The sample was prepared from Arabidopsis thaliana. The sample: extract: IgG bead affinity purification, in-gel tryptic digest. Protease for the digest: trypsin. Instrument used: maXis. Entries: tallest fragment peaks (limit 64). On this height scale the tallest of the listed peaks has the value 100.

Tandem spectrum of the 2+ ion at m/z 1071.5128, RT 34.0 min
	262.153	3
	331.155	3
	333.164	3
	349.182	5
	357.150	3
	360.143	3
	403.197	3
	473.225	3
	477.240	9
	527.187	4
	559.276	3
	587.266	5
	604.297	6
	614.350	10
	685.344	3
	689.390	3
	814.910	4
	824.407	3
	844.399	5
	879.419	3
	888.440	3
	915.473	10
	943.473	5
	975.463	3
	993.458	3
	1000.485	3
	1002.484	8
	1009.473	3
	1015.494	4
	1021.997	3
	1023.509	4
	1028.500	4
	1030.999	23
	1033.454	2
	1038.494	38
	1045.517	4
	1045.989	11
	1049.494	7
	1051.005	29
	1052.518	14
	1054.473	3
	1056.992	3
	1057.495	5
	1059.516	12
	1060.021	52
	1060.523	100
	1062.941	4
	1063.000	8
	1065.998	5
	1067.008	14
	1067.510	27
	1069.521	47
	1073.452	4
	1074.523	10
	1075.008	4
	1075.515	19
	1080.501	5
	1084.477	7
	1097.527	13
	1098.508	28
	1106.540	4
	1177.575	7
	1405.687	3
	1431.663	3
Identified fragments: y2 (262.153) | y3 (349.182) | b3 (360.143) | b4 (473.225) | y4 (477.240) | y5-NH3 (559.276) | b5 (587.266) | y6 (689.390) | y8-NH3 (888.440) | b18-H2O 2+ (975.463) | y9-NH3 (1002.484) | prec-NH3 2+ (1063.000) | y10 (1106.540) | y11 (1177.575)
Peptide call: TEELNKEVASNSELVQSSR + a sodium ion in place of a proton (+21.982 Da) (site open) 40%